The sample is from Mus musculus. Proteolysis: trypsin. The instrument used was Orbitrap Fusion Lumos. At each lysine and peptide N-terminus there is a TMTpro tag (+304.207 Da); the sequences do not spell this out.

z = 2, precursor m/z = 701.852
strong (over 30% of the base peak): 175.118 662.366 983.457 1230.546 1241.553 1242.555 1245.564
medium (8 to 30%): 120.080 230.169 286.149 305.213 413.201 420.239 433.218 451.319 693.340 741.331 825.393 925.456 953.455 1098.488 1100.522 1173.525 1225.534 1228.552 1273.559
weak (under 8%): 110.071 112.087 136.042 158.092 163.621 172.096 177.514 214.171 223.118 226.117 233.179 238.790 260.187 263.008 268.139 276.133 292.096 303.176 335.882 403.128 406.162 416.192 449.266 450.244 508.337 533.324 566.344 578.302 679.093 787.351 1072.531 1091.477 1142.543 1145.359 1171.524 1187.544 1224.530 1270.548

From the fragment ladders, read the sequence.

The uncharged mass of the precursor at m/z 701.852 (2+) is 1401.689 Da.

y ions read from the C-terminal end; the starting point is water plus a proton (19.018):
y1 175.118: +156.100 = R
y2 303.176: +128.058 = Q
y3 450.244: +147.068 = F
y4 578.302: +128.058 = Q
y5 741.331: +163.029 = M(+31.99)
y7 983.457: +242.126 = a gap that could be E + L/I
What remains between the final y ion and the whole peptide (MH+)? 419.24 = D with the terminal +304.21

b ladder from the N-terminus, baseline proton = 1.007:
b1 420.239: +419.232 = D with the terminal +304.21
b2 533.324: +113.085 = L/I
b3 662.366: +129.042 = E
b4 825.393: +163.027 = M(+31.99)
b5 953.455: +128.062 = Q
b6 1100.522: +147.067 = F
(MH+ - H2O) less the final b ion: 284.16 = a gap that could be Q + R

With a calculated mass of 1401.688 Da, DLEM[Dioxidation]QFQR is the matched peptide. Note that the steps do not separate L from I.

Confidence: 90%
Explained peaks: 112.09 -> Imm-R-17 | 120.08 -> Imm-F | 158.09 -> y1-17 | 175.12 -> y1 | 276.13 -> internal-QF | 286.15 -> y2-17 | 292.10 -> internal-M[Dioxidation]Q | 303.18 -> y2 | 305.21 -> whole tag | 406.16 -> internal-LEM[Dioxidation] | 420.24 -> b1 | 433.22 -> y3-17 | 450.24 -> y3 | 533.32 -> b2 | 578.30 -> y4 | 662.37 -> b3 | 693.34 -> p-17^2 | 741.33 -> y5 | 825.39 -> b4 | 925.46 -> a5 | 953.46 -> b5 | 983.46 -> y7 | 1072.53 -> a6 | 1100.52 -> b6